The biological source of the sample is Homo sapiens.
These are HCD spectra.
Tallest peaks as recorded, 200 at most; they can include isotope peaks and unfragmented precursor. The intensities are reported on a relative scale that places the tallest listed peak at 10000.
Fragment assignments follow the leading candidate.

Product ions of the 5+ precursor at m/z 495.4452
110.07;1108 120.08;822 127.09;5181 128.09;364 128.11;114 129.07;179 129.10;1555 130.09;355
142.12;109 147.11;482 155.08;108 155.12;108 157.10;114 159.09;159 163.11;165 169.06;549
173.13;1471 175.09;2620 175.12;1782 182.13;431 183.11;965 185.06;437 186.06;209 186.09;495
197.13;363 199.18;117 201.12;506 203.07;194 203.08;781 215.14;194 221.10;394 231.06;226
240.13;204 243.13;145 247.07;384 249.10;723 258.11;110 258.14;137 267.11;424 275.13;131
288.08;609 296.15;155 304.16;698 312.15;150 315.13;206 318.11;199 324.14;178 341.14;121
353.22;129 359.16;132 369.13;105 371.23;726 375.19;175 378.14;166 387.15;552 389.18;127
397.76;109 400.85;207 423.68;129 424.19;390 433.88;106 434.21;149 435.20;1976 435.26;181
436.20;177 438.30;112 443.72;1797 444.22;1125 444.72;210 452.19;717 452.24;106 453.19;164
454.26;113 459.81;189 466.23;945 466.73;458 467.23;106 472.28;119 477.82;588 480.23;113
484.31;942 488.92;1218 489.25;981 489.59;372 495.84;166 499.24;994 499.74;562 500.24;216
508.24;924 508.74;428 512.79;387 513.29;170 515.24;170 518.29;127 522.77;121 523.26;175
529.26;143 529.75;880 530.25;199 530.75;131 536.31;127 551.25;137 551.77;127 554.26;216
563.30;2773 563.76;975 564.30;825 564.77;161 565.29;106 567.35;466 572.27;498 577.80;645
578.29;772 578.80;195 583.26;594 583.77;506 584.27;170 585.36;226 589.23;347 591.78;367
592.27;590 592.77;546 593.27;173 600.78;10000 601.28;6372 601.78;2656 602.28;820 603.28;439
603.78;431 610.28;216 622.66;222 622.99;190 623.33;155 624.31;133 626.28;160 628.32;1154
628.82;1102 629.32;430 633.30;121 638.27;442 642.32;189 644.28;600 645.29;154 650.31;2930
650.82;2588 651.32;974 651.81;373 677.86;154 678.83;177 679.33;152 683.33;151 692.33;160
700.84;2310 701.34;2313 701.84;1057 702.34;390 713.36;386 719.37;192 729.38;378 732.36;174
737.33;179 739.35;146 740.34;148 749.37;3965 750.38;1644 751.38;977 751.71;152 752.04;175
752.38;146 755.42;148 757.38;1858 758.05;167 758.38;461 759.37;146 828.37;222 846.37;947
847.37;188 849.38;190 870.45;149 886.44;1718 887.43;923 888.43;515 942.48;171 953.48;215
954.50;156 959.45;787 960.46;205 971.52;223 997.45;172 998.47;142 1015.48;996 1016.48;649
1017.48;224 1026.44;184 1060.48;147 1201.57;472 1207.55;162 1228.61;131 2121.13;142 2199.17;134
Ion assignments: 436.20 -> y3 | 1201.57 -> y9 | 434.21 -> y10+++ | 701.34 -> y11++ | 719.37 -> y18+++ | 203.08 -> b2 | 318.11 -> b3 | 589.23 -> b6 | 846.37 -> b8 | 423.68 -> b8++ | 959.45 -> b9 | 480.23 -> b9++ | 729.38 -> b14++ | 732.36 -> y5-H2O | 998.47 -> y7-H2O | 563.76 -> y8-H2O++ | 592.27 -> y9-H2O++ | 692.33 -> y11-H2O++ | 749.37 -> y12-NH3++ | 870.45 -> y14-NH3++ | 828.37 -> b8-H2O | 578.29 -> b11-H2O++ | 628.32 -> b12-NH3++ | 175.09 -> a2 | 240.13 -> internal TVG-H2O | 258.14 -> internal TVG | 288.08 -> internal DDG | 315.13 -> internal GQE | 353.22 -> internal KEL-H2O | 371.23 -> internal KEL | 387.15 -> internal DDGV | 452.19 -> internal GQEH | 452.24 -> internal HWK | 453.19 -> internal EHW | 484.31 -> internal KELL | 110.07 -> imm H | 159.09 -> imm W | 578.80 -> b11-H2O++ iso1 | 592.77 -> y9-H2O++ iso1 | 593.27 -> y9-H2O++ iso2 | 628.82 -> b12-NH3++ iso1 | 629.32 -> b12-NH3++ iso2 | 701.84 -> y11++ iso1 | 702.34 -> y11++ iso2 | 847.37 -> b8 iso1
Best candidate: AMDDGVKELLTVGQEHWKRC(cam)T, strong, 90%
Chemical formula: C105H169N31O34S2
Calculated mass: 2472.1890 Da
Mass error: +0.3 ppm
Cleavages seen: 10 of 20
Source protein: Sorting nexin-9 (SNX9, Q9Y5X1)
Residues: 408-428
Species: Homo sapiens
Observed mass: 2472.190 Da
Residues whose order the peaks leave open: A1-M2, D4-V6, K7-E8, G13-Q14, E15-K18, R19-T21